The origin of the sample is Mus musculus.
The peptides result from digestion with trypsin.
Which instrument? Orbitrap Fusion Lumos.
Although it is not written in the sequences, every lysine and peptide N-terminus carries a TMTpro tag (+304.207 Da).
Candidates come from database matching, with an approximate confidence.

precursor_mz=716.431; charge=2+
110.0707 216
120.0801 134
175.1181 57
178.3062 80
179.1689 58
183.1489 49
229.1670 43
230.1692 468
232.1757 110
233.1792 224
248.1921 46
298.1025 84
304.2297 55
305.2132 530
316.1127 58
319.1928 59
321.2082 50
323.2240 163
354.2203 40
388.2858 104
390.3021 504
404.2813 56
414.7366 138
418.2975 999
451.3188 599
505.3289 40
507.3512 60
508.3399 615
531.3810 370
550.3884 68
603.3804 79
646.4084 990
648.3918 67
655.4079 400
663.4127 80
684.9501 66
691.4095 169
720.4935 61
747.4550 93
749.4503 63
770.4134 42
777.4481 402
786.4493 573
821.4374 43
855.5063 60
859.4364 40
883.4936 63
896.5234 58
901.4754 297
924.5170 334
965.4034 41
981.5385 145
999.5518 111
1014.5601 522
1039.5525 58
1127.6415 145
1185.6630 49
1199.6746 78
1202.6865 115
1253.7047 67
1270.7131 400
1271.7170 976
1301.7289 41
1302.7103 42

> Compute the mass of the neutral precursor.
Multiplying (m/z − 1.00728) by 2 gives a neutral mass of 1430.847 Da.

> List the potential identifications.
ILDMFGK (prob. 90%) or LLDMFGK (prob. 5%)
I/L variants: identical fragment masses.

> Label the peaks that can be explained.
ion	m/z
imm(F)	120.0801
intact tag	305.2132
a1	390.3021
b1	418.2975
y1	451.3188
y2	508.3399
b2	531.3810
b3	646.4084
y3	655.4079
a4	749.4503
b4	777.4481
y4	786.4493
a5	896.5234
y5	901.4754
b5	924.5170
b6	981.5385
y6	1014.5601

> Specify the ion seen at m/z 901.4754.
At m/z 901.4754: y5, corresponding to the last 5 residues (DMFGK), charge 1+.

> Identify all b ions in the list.
b1, b2, b3, b4, b5 and b6.

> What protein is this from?
GTPase IMAP family member 4 (Gimap4, Q99JY3), residues 137 to 143; the same sequence is also encoded elsewhere (other genes: 2).